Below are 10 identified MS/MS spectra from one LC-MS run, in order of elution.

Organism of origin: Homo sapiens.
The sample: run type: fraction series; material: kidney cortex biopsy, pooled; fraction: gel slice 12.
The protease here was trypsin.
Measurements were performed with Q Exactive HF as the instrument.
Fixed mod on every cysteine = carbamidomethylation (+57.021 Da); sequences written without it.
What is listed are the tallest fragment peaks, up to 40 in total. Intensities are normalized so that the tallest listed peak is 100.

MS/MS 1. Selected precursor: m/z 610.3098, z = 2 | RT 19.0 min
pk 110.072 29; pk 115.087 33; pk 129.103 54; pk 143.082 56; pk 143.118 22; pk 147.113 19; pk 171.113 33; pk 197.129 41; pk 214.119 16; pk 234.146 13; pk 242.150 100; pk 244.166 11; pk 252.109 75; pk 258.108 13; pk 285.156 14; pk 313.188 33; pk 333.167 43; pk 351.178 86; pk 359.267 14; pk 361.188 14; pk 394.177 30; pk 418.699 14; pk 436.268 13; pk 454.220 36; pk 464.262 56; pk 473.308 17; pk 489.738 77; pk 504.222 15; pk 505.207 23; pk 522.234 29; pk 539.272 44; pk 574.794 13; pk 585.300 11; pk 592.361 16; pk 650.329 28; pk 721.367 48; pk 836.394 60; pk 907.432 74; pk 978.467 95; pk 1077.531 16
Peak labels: {"b3": 242.15, "y9": 978.47, "y9 2+": 489.74, "y8": 907.43, "y7": 836.39, "b2": 143.08, "y1-H2O": 129.10, "y6": 721.37, "y10 2+": 539.27, "y8 2+": 454.22, "a2": 115.09, "internal-AV": 171.11, "b4": 313.19, "y3": 394.18, "y4": 522.23, "y5": 650.33, "y4-NH3": 505.21, "internal-AV-CO": 143.12, "y1": 147.11, "y10": 1077.53, "y4-H2O": 504.22, "y6 2+": 361.19, "y7 2+": 418.70, "y2": 234.15, "y11 2+": 574.79, "internal-AAD": 258.11}
Leading candidate: AAVAADAKQCSK (99%)

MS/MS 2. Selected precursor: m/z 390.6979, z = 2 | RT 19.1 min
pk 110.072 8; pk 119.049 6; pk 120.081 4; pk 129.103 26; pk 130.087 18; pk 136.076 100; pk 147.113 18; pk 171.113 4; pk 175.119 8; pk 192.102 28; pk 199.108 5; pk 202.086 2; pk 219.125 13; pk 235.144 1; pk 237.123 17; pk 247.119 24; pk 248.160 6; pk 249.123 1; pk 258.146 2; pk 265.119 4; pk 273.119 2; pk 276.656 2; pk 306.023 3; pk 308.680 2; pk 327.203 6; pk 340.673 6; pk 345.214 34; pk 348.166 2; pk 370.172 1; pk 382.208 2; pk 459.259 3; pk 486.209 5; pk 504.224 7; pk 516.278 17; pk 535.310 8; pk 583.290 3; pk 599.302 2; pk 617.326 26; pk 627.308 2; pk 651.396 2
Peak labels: {"immonium Y": 136.08, "y3": 345.21, "y1-H2O": 129.10, "y6": 617.33, "y1": 147.11, "y1-NH3": 130.09, "y5": 516.28, "a2": 237.12, "y2": 248.16, "y3-H2O": 327.20, "internal-PT": 199.11, "internal-PT-CO": 171.11, "b2": 265.12, "y4": 459.26, "internal-TGN": 273.12, "internal-TGNP": 370.17}
Leading candidate: YTGNPTK (99%)

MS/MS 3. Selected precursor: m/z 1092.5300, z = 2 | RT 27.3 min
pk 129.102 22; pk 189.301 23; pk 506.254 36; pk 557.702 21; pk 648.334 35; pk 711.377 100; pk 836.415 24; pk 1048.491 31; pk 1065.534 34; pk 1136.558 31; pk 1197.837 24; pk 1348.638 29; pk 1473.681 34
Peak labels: {"b7": 711.38, "y6": 506.25, "y8": 648.33, "b10": 1065.53, "y16": 1473.68, "y12": 1048.49, "b11": 1136.56, "b13": 1348.64, "y10": 836.42, "y1-H2O": 129.10}
Leading candidate: SRVAPAEPQEAPDSTAAGGSASK (90%)

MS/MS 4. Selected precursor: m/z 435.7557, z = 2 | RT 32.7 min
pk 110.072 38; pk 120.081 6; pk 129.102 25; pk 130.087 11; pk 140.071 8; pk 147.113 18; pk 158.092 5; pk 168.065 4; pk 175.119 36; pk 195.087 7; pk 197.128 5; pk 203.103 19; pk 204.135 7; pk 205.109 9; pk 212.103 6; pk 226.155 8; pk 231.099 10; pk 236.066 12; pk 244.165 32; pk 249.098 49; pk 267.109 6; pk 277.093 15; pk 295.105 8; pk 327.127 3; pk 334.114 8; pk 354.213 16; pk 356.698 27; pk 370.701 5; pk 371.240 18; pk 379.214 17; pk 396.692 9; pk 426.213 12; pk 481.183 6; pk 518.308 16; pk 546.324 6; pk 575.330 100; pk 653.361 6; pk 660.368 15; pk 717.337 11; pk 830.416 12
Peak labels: {"y1-H2O": 129.10, "y1": 147.11, "y8 2+": 379.21, "y7": 660.37, "y1-NH3": 130.09, "y2": 204.14, "y6": 546.32, "y8-NH3 2+": 370.70}
Leading candidate: LPNASALGK (90%)

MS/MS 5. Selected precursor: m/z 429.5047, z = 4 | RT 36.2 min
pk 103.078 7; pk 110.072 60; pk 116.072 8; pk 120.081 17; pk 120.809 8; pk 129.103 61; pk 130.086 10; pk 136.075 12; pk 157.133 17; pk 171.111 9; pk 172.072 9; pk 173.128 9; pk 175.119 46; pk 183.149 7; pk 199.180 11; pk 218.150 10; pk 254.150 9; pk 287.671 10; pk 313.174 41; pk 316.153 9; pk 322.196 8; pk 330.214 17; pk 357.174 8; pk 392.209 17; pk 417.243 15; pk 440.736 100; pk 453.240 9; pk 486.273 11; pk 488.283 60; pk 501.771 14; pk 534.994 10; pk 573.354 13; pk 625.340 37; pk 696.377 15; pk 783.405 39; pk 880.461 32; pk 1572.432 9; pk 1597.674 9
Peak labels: {"y8 2+": 440.74, "b2 2+": 129.10, "y4": 488.28, "immonium H": 110.07, "y1": 175.12, "y5 2+": 313.17, "y7": 783.41, "y5": 625.34, "y8": 880.46, "y7 2+": 392.21, "y3": 417.24, "y6": 696.38}
Leading candidate: KKPPGTLLPSAHAIER (99%)

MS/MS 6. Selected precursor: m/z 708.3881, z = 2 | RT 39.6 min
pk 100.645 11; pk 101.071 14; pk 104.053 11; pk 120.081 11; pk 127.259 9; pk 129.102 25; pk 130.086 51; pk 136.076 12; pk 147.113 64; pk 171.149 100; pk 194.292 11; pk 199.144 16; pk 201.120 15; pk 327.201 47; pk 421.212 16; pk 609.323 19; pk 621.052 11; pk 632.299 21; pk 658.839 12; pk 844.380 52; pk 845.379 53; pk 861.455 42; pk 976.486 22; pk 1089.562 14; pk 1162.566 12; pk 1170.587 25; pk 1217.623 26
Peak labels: {"a2": 171.15, "y1": 147.11, "y1-NH3": 130.09, "b3": 327.20, "y7": 861.46, "y10": 1217.62, "y1-H2O": 129.10, "b10": 1170.59, "y8": 976.49, "y10 2+": 609.32, "b2": 199.14, "y9": 1089.56, "immonium Q": 101.07, "immonium M": 104.05}
Leading candidate: VVQLDVRDNMVK (99%)

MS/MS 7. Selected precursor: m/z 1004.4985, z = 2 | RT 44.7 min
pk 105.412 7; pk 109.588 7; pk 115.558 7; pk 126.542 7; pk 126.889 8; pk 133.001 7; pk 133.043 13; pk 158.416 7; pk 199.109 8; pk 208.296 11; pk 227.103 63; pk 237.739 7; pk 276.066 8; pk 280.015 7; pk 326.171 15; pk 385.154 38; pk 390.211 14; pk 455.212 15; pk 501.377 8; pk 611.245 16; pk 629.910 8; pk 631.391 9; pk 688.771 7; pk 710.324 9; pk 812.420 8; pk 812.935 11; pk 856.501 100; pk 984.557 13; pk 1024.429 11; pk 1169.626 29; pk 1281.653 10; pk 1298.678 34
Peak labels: {"y8": 856.50, "internal-PE": 227.10, "b3": 385.15, "y12": 1298.68, "y11": 1169.63, "b5": 611.25, "internal-PEV": 326.17, "internal-PEVE": 455.21, "y3": 390.21, "y9": 984.56, "immonium C(cam)": 133.04, "b9": 1024.43, "y12-NH3": 1281.65, "b6": 710.32, "y5": 631.39, "internal-PE-CO": 199.11, "y15 2+": 812.42}
Leading candidate: (-17.03)-QICPEVENAQPGALKSQR (90%)

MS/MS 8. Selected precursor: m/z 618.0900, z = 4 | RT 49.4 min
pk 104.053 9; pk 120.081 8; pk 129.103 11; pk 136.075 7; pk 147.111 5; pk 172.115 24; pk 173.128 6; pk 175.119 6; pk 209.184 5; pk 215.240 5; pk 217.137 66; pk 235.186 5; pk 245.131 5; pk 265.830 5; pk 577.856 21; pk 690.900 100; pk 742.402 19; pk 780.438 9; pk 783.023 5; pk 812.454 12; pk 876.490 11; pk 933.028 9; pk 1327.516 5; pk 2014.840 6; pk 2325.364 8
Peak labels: {"y12 2+": 690.90, "a2": 217.14, "y10 2+": 577.86, "y19 3+": 742.40, "y14 2+": 812.45, "y15 2+": 876.49, "y16 2+": 933.03, "immonium M": 104.05, "y1": 175.12, "b2": 245.13}
Leading candidate: MISLCLQKDPEKRPTAAELLR (90%)

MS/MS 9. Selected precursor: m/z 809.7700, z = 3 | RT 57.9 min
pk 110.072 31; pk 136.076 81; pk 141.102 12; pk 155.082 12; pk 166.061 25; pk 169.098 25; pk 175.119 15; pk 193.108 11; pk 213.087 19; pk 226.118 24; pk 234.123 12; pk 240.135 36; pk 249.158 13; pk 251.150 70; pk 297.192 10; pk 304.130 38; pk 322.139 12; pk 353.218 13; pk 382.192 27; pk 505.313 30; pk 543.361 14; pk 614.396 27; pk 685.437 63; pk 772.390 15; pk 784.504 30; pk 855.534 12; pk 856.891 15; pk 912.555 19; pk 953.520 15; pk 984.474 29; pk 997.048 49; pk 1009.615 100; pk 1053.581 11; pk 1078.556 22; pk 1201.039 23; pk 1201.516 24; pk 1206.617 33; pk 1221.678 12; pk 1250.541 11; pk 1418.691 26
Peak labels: {"y11": 1009.62, "immonium Y": 136.08, "y7": 685.44, "y20 2+": 997.05, "b3-H2O": 304.13, "b11": 1206.62, "y11 2+": 505.31, "y8": 784.50, "y6": 614.40, "b13": 1418.69, "internal-QP": 226.12, "b10": 1078.56, "internal-PD": 213.09, "y10": 912.56, "y1": 175.12, "y19 2+": 953.52, "y5": 543.36, "b3": 322.14, "internal-PG": 155.08, "y9": 855.53, "y13": 1221.68, "y21 2+": 1053.58}
Leading candidate: ASYISSARLEQPDPGAVAAAAILR (99%)

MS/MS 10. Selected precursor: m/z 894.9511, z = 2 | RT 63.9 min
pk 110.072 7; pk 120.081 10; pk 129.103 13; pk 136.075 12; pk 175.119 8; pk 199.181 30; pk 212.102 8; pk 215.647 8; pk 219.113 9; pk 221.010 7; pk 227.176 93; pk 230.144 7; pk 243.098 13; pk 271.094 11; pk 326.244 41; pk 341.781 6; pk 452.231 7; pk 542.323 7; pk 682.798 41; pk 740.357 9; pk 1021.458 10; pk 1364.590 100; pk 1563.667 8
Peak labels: {"y11": 1364.59, "b2": 227.18, "b3": 326.24, "y11 2+": 682.80, "a2": 199.18, "immonium F": 120.08, "y8": 1021.46, "y5": 740.36, "y1": 175.12, "immonium H": 110.07}
Leading candidate: LLVVPMDGSHWFTMR (90%)